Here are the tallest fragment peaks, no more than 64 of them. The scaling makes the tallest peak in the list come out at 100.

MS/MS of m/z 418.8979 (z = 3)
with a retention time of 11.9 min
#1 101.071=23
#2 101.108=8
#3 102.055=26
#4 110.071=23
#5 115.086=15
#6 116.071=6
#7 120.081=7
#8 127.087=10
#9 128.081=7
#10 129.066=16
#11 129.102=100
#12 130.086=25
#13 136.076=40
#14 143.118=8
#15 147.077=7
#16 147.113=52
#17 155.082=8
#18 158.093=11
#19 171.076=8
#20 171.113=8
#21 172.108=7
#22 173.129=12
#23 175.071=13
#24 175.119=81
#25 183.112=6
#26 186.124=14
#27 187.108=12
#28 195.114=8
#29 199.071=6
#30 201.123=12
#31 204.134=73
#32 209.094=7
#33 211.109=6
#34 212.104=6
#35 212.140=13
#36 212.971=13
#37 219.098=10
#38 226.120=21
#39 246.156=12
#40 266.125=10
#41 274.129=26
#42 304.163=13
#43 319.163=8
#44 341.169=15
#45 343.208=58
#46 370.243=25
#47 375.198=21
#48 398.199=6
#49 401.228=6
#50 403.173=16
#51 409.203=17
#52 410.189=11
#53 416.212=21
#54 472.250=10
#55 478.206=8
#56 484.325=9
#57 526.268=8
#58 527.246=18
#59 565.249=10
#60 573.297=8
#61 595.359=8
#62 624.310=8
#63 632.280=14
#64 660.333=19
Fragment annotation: 101.07: imm Q; 101.11: a(1); 102.06: imm E; 158.09: y(1)-NH3; 172.11: y(3)²⁺; 175.12: y(1); 246.16: y(2); 343.21: y(3); 370.24: b(3); 472.25: y(4); 573.30: y(5); 595.36: b(5); 660.33: y(6)
Shortlist: {"KLQPQSTEPAR": "99%"}
Modified residues: none; Error: -0.7 ppm; Explained intensity: 27%; Cleavages seen: 7 of 10; Residues the ladder does not order: K1-Q3, P4-Q5

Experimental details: Source organism: Bos taurus. Conditions of this sample: strain: German Holstein; material: kidney cortex and medulla; medium: total mixed ration, 15% crude protein. Digestion: trypsin. These spectra were measured on Q Exactive HF.